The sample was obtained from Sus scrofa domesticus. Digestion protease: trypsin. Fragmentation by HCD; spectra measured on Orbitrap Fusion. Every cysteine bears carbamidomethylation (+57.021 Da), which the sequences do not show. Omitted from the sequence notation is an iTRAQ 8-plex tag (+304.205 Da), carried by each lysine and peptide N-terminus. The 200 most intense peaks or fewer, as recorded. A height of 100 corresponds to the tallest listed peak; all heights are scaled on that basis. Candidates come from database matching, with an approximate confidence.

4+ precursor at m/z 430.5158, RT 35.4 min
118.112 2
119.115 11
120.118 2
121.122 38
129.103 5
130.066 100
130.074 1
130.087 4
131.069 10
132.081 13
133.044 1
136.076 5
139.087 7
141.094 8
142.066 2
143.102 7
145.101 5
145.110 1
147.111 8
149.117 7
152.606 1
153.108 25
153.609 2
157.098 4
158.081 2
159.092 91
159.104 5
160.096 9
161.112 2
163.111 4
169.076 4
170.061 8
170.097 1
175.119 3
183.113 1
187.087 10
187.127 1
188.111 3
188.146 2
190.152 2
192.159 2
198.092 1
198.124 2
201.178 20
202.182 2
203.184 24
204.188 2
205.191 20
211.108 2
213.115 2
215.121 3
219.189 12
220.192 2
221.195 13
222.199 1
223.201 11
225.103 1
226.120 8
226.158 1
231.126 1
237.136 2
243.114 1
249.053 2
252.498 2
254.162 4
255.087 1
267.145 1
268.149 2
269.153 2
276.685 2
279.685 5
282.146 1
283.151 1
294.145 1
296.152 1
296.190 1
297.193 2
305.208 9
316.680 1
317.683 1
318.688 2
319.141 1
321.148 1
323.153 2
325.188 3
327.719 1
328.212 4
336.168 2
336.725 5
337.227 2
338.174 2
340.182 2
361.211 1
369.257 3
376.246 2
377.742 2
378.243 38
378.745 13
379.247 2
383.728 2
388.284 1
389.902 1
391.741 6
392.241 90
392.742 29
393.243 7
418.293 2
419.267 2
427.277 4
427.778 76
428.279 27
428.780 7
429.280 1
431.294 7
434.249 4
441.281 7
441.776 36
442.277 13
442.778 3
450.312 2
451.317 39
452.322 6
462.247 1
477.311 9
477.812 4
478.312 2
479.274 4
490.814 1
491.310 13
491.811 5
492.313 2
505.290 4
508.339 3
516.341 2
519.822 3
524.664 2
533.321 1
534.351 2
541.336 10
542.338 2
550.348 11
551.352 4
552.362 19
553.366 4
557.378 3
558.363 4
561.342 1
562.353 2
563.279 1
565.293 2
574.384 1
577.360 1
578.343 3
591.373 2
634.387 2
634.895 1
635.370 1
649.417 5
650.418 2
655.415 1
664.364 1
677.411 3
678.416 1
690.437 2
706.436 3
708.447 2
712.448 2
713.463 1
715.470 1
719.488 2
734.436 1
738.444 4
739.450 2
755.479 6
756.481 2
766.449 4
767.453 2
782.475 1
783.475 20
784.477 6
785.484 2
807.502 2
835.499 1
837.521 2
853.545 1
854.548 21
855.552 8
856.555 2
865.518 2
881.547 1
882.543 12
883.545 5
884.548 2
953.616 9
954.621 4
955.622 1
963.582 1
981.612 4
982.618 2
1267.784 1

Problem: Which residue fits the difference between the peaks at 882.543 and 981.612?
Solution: The gap amounts to 99.069; the matching residue is valine (V) at residue mass 99.068.

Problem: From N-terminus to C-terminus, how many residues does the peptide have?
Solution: It has 9 residues.

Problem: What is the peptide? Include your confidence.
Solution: PRPQVVWTK
Reliability: very strong, 99%

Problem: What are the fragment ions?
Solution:
imm W 159.09
b4++ 392.24
y1 451.32
reporter 121.12
b5++ 441.78
b4++ iso1 392.74
a5 854.55
b4 783.48
y2 552.36
b6++ 491.31
b5++ iso1 442.28
b5 882.54
reporter 119.12
b2-NH3 541.34
imm W iso1 160.10
a6 953.62
a5 iso1 855.55
b4++ iso2 393.24
y1 iso1 452.32
a4 755.48
b4 iso1 784.48
b2++ 279.69
b6++ iso1 491.81
b5 iso1 883.55
b6 981.61
y3 738.44
a6 iso1 954.62
b4-NH3 766.45
b2 558.36
b3++ 328.21
y2 iso1 553.37
b5++ iso2 442.78
internal PQV 325.19
b2-NH3 iso1 542.34
b4-NH3++ 383.73
a4 iso1 756.48
a5 iso2 856.56
reporter 118.11
b6++ iso2 492.31
b5-NH3 865.52
b6 iso1 982.62
y2-H2O 534.35
y3 iso1 739.45
b5 iso2 884.55
reporter 120.12
b4-NH3 iso1 767.45
y2++ 276.69
b4 iso2 785.48
b3 655.42
a6 iso2 955.62
y3-NH3++ 361.21

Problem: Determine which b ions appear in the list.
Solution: b2, b3, b4, b5 and b6.

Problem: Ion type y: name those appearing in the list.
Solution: y1, y2 and y3.